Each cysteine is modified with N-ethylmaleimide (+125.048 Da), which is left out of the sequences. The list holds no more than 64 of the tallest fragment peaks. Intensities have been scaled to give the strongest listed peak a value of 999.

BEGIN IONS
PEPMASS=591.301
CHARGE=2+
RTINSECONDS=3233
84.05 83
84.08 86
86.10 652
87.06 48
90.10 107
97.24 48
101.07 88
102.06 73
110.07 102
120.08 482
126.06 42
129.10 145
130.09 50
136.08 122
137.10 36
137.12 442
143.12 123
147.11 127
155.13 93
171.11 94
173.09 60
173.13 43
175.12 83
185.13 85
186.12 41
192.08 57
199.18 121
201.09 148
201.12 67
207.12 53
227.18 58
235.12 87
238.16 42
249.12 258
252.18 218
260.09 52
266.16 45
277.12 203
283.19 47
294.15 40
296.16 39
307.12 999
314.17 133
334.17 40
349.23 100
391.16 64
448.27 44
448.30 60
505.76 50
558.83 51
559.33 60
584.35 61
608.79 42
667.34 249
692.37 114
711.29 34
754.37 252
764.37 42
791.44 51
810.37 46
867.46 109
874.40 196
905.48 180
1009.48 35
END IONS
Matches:
1) FENVDEPVPK(+8) - 0.99
Molecular formula: C47[13C]6H80N10[15N]2O18; Calculated mass: 1180.5856 Da; Intensity explained: 31%; Bond coverage: 6 of 9; Organism: Drosophila melanogaster; Measured neutral mass: 1180.587 Da
Fragment assignments:
imm. E-H2O 84.05
imm. N 87.06
imm. E 102.06
imm. F 120.08
y1-H2O 137.12
y1 155.13
a2 249.12
y2 252.18
b2 277.12
b3 391.16
y4 448.30
y5-H2O 559.33
y6 692.37
y7 791.44
y8 905.48

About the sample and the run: Source organism: Drosophila melanogaster. Experimental condition: strain: S2R+; material: cells; silac mix: Hakai knockdown (heavy) vs lacZ control knockdown (light), forward. The digestion used trypsin. The spectra come from Q Exactive Plus, and fragmentation was by HCD.